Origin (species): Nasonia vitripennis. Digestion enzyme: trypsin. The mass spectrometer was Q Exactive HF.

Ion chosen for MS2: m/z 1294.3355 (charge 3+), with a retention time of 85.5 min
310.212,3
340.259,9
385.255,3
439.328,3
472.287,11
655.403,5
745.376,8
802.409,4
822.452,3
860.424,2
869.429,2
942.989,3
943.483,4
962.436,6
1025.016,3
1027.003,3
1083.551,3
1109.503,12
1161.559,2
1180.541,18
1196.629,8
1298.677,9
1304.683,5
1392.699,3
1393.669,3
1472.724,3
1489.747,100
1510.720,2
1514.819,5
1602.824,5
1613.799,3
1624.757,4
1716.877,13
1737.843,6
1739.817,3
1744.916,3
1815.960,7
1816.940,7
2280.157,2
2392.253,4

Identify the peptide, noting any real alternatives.
LLIVTDPATDHQPITEASYVNIPVIAFC(+57.02)NTDSPLR - high, 99%

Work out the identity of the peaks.
310.21 [IPV internal], 340.26 [b3], 385.26 [y3], 439.33 [b4], 472.29 [y4], 655.40 [b6], 745.38 [y13^2], 802.41 [y7], 942.99 [b18-H2O^2], 943.48 [b18-NH3^2], 962.44 [y8], 1025.02 [b19-NH3^2], 1109.50 [y9], 1180.54 [y10], 1196.63 [b22^2], 1304.68 [b12], 1392.70 [y12], 1472.72 [y13-NH3], 1489.75 [y13], 1514.82 [b14], 1602.82 [y14], 1613.80 [y29^2], 1716.88 [y15], 1744.92 [b16], 1815.96 [b17], 2392.25 [b22]

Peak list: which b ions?
b3, b4, b6, b12, b14, b16, b17 and b22.

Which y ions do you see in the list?
y3, y4, y7, y8, y9, y10, y12, y13, y14, y15 and y29.

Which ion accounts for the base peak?
It is y13 at m/z 1489.747: the last 13 residues (PVIAFCNTDSPLR), charge 1+.

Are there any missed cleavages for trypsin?
Missed cleavages: none.